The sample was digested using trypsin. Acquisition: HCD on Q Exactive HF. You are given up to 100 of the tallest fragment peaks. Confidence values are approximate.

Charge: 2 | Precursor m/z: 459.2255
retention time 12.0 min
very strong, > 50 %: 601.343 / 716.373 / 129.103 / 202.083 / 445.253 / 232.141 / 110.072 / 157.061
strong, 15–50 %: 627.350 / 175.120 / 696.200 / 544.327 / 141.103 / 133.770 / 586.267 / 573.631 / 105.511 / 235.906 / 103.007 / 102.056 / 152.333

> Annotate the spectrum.
175.120 = y1; 232.141 = y2; 445.253 = y4; 544.327 = y5; 601.343 = y6; 716.373 = y7; 202.083 = b2

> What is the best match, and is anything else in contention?
SNDGVNVGR
Probability correct: 99%
Runners-up: none

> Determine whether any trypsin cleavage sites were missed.
None present.

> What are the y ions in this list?
y1, y2, y4, y5, y6 and y7.